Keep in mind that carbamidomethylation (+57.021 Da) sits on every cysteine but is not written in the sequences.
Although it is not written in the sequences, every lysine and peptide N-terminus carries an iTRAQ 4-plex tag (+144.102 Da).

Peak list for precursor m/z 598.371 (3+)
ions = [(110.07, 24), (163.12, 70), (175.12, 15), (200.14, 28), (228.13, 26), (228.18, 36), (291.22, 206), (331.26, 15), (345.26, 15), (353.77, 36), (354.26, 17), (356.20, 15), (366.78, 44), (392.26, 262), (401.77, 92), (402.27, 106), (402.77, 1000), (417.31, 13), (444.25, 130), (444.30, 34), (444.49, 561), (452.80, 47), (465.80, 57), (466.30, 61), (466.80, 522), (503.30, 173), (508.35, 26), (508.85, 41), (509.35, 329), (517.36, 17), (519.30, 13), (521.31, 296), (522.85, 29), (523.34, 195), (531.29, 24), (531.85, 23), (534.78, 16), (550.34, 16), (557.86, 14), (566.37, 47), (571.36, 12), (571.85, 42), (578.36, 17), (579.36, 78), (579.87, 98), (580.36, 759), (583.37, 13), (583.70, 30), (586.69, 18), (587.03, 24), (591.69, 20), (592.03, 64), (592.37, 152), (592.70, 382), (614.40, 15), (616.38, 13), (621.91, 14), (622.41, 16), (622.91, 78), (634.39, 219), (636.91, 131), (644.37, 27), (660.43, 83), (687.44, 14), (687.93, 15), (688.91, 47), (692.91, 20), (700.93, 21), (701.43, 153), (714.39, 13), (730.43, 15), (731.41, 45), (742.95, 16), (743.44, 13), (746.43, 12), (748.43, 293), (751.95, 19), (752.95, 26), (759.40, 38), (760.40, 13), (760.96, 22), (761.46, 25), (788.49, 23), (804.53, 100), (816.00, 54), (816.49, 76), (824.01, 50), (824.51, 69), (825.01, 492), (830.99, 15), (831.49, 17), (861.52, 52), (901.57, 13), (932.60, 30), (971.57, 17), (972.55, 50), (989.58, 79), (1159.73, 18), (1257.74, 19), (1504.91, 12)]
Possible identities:
1) KKDQINIETK (0.99)
Modified residues: only the fixed ones
Intensity explained: 60%
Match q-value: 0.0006
Source protein: Regulator of nonsense transcripts 2 (UPF2, Q9HAU5)
Species: Homo sapiens
Peak assignments: internal-IN-CO 200.14, internal-IN 228.13, y1 291.22, b2++ 345.26, internal-QIN 356.20, y2 392.26, b3++ 402.77, b1 417.31, b4++ 466.80, y3-H2O 503.30, y3 521.31, b5++ 523.34, b6-H2O++ 571.36, b6-NH3++ 571.85, b6++ 580.36, prec-H2O+++ 592.37, prec-NH3+++ 592.70, y4-H2O 616.38, y4 634.39, b7++ 636.91, y9++ 688.91, b8-NH3++ 692.91, b8++ 701.43, y5-H2O 730.43, y5-NH3 731.41, b9-H2O++ 742.95, b9-NH3++ 743.44, y5 748.43, b9++ 751.95, b3 804.53, y6 861.52, b4 932.60, y7-H2O 971.57, y7-NH3 972.55, y7 989.58, b6 1159.73

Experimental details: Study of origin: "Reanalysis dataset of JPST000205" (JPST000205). Species of origin: Homo sapiens. iTRAQ 4-plex labelled peptides from HCT116 clones, SCX fractionation, reversed-phase LC-MS/MS on LTQ Orbitrap Velos with HCD (and CID) fragmentation. Experimental condition: strain: HCT116; material: cells; health: colorectal cancer; itraq mix: metastatic clone (116, 117) vs non-metastatic parent clone (114, 115). Proteins were proteolysed with trypsin. MS instrument: LTQ Orbitrap Velos.